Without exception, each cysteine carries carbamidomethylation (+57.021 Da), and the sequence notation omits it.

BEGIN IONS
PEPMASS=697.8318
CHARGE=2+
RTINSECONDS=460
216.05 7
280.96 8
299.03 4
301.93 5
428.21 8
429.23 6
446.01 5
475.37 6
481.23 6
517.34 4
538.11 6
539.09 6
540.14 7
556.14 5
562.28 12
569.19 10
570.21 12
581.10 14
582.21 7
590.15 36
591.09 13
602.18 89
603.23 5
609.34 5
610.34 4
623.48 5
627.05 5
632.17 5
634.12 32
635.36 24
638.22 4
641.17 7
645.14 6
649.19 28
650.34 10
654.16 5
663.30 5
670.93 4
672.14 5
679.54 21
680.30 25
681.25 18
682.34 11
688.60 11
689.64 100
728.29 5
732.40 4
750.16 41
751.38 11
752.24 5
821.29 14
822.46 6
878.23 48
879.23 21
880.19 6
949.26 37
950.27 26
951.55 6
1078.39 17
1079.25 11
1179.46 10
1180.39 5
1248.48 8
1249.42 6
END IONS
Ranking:
1. NTTEAGATSGSRDK | 0.99
PTMs: none | Formula: C53H91N19O25 | Calculated monoisotopic mass: 1393.6433 Da | Mass error: +4.1 ppm | Share of listed intensity explained: 55% | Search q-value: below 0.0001 | Stretches of unproven order: N1-T2, G10-D13
Fragment assignments: 216.05 is b2 | 299.03 is b3-H2O | 428.21 is b4-H2O | 446.01 is b4 | 475.37 is y10++ | 556.14 is b6-H2O | 562.28 is y5 | 590.15 is y12++ | 627.05 is b7-H2O | 645.14 is b7 | 649.19 is y6 | 650.34 is y6 isotope | 688.60 is p-H2O++ | 689.64 is p-NH3++ | 728.29 is b8-H2O | 750.16 is y7 | 821.29 is y8 | 822.46 is y8 isotope | 878.23 is y9 | 879.23 is y9 isotope | 949.26 is y10 | 950.27 is y10 isotope | 1078.39 is y11 | 1079.25 is y11 isotope | 1179.46 is y12 | 1180.39 is y12 isotope | 1248.48 is b13 | 1249.42 is b13 isotope

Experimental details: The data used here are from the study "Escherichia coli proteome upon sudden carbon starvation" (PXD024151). The sample is from Escherichia coli. Sample details: material: cells. The protein sample was treated with trypsin for digestion. Spectra from LTQ Orbitrap Elite, fragmentation method CID. Fragment masses are of low resolution, good to about 0.5 m/z.